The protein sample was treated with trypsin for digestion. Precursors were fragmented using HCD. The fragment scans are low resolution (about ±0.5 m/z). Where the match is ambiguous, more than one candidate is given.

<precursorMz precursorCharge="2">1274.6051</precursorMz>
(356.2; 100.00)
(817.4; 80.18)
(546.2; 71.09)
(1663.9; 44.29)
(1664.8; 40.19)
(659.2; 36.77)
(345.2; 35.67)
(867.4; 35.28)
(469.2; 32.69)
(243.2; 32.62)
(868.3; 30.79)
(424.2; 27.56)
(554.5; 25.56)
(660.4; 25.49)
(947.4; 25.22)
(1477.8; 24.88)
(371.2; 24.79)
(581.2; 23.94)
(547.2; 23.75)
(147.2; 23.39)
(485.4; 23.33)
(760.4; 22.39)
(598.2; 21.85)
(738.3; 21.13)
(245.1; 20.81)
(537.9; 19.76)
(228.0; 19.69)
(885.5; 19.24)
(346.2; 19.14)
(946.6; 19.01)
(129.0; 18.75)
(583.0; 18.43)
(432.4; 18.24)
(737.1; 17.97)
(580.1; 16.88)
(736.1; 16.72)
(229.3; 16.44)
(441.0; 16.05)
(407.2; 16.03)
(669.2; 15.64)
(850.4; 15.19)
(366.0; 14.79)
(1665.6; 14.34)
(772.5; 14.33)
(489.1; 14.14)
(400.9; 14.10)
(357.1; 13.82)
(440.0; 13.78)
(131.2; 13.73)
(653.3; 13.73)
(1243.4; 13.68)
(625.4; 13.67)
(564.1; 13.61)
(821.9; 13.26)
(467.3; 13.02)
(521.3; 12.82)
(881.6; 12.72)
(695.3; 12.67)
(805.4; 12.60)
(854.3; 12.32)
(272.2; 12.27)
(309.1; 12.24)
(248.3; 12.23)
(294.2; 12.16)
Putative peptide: LNQLESSLWEEASDEGTLGGSPTK
Estimated probability: 0.99
Close rivals: none close
Mods: none
Calculated monoisotopic mass: 2547.1977 Da
Matched intensity: 54%
Bond coverage: 17 of 23
Neutral mass: 2547.196 Da
Order not fixed by the main ion series: L1-N2, E10-D14
Peak annotations:
(356.2; 100.00) b3
(817.4; 80.18) y9
(546.2; 71.09) y6
(1663.9; 44.29) y16
(1664.8; 40.19) y16 isotope
(659.2; 36.77) y7
(345.2; 35.67) y3
(867.4; 35.28) b8-H2O
(469.2; 32.69) b4
(243.2; 32.62) unknown
(868.3; 30.79) unknown
(424.2; 27.56) unknown
(554.5; 25.56) unknown
(660.4; 25.49) unknown
(947.4; 25.22) unknown
(1477.8; 24.88) y15
(371.2; 24.79) unknown
(581.2; 23.94) b5-NH3
(547.2; 23.75) y6 isotope
(147.2; 23.39) y1
(485.4; 23.33) unknown
(760.4; 22.39) y8
(598.2; 21.85) b5
(738.3; 21.13) unknown
(245.1; 20.81) unknown
(537.9; 19.76) unknown
(228.0; 19.69) b2
(885.5; 19.24) b8
(346.2; 19.14) unknown
(946.6; 19.01) y10
(129.0; 18.75) y1-H2O
(583.0; 18.43) unknown
(432.4; 18.24) y4
(737.1; 17.97) unknown
(580.1; 16.88) b5-H2O
(736.1; 16.72) unknown
(229.3; 16.44) unknown
(441.0; 16.05) unknown
(407.2; 16.03) unknown
(669.2; 15.64) unknown
(850.4; 15.19) unknown
(366.0; 14.79) unknown
(1665.6; 14.34) unknown
(772.5; 14.33) b7
(489.1; 14.14) y5
(400.9; 14.10) unknown
(357.1; 13.82) b3 isotope
(440.0; 13.78) unknown
(131.2; 13.73) unknown
(653.3; 13.73) unknown
(1243.4; 13.68) unknown
(625.4; 13.67) unknown
(564.1; 13.61) unknown
(821.9; 13.26) unknown
(467.3; 13.02) unknown
(521.3; 12.82) unknown
(881.6; 12.72) unknown
(695.3; 12.67) unknown
(805.4; 12.60) unknown
(854.3; 12.32) unknown
(272.2; 12.27) unknown
(309.1; 12.24) unknown
(248.3; 12.23) y2
(294.2; 12.16) unknown